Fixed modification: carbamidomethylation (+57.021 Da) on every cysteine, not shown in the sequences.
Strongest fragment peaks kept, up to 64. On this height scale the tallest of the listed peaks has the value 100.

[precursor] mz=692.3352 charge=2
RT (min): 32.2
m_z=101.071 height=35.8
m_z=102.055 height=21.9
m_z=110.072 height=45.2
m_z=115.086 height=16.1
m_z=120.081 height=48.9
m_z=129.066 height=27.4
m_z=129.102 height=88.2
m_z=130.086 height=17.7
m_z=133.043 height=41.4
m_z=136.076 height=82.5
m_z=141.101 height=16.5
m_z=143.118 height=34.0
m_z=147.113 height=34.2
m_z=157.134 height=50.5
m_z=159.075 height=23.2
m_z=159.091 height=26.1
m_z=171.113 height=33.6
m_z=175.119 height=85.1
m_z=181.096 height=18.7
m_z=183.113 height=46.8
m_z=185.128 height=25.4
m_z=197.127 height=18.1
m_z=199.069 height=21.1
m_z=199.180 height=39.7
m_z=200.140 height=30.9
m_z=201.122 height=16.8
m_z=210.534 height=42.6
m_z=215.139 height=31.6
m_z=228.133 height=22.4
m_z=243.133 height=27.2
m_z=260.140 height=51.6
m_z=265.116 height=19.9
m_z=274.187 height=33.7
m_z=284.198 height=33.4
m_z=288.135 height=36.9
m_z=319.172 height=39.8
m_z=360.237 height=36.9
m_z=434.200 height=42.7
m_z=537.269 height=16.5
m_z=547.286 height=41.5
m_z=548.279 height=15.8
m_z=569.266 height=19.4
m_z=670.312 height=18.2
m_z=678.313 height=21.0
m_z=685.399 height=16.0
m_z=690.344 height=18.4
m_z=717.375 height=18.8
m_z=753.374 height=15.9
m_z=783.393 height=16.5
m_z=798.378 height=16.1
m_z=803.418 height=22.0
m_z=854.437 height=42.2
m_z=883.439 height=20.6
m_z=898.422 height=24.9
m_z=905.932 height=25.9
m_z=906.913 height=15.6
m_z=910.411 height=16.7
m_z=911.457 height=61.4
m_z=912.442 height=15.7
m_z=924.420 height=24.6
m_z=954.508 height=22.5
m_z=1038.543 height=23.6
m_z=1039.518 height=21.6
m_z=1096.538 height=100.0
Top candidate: TWGQGTSFASSVR
Probability correct: 0.99
PTMs: none; Calculated monoisotopic mass: 1382.6579 Da; Error: -1.5 ppm; Intensity explained: 27%
Assigned peaks:
m_z=101.071 height=35.8 annotation=immonium Q
m_z=102.055 height=21.9 annotation=?
m_z=110.072 height=45.2 annotation=?
m_z=115.086 height=16.1 annotation=?
m_z=120.081 height=48.9 annotation=immonium F
m_z=129.066 height=27.4 annotation=?
m_z=129.102 height=88.2 annotation=?
m_z=130.086 height=17.7 annotation=?
m_z=133.043 height=41.4 annotation=?
m_z=136.076 height=82.5 annotation=?
m_z=141.101 height=16.5 annotation=?
m_z=143.118 height=34.0 annotation=?
m_z=147.113 height=34.2 annotation=?
m_z=157.134 height=50.5 annotation=?
m_z=159.075 height=23.2 annotation=?
m_z=159.091 height=26.1 annotation=immonium W
m_z=171.113 height=33.6 annotation=?
m_z=175.119 height=85.1 annotation=y1
m_z=181.096 height=18.7 annotation=?
m_z=183.113 height=46.8 annotation=?
m_z=185.128 height=25.4 annotation=?
m_z=197.127 height=18.1 annotation=?
m_z=199.069 height=21.1 annotation=?
m_z=199.180 height=39.7 annotation=?
m_z=200.140 height=30.9 annotation=?
m_z=201.122 height=16.8 annotation=?
m_z=210.534 height=42.6 annotation=?
m_z=215.139 height=31.6 annotation=?
m_z=228.133 height=22.4 annotation=?
m_z=243.133 height=27.2 annotation=?
m_z=260.140 height=51.6 annotation=a2
m_z=265.116 height=19.9 annotation=?
m_z=274.187 height=33.7 annotation=y2
m_z=284.198 height=33.4 annotation=?
m_z=288.135 height=36.9 annotation=b2
m_z=319.172 height=39.8 annotation=?
m_z=360.237 height=36.9 annotation=?
m_z=434.200 height=42.7 annotation=?
m_z=537.269 height=16.5 annotation=?
m_z=547.286 height=41.5 annotation=?
m_z=548.279 height=15.8 annotation=?
m_z=569.266 height=19.4 annotation=?
m_z=670.312 height=18.2 annotation=?
m_z=678.313 height=21.0 annotation=?
m_z=685.399 height=16.0 annotation=?
m_z=690.344 height=18.4 annotation=?
m_z=717.375 height=18.8 annotation=?
m_z=753.374 height=15.9 annotation=?
m_z=783.393 height=16.5 annotation=?
m_z=798.378 height=16.1 annotation=?
m_z=803.418 height=22.0 annotation=?
m_z=854.437 height=42.2 annotation=y8
m_z=883.439 height=20.6 annotation=?
m_z=898.422 height=24.9 annotation=?
m_z=905.932 height=25.9 annotation=?
m_z=906.913 height=15.6 annotation=?
m_z=910.411 height=16.7 annotation=?
m_z=911.457 height=61.4 annotation=y9
m_z=912.442 height=15.7 annotation=?
m_z=924.420 height=24.6 annotation=?
m_z=954.508 height=22.5 annotation=?
m_z=1038.543 height=23.6 annotation=?
m_z=1039.518 height=21.6 annotation=y10
m_z=1096.538 height=100.0 annotation=y11

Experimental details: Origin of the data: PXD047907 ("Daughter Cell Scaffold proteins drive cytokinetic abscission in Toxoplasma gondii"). The sample was prepared from Toxoplasma gondii GT1. Experimental condition: material: tachyzoites. For digestion, trypsin was used. The instrument was Q Exactive.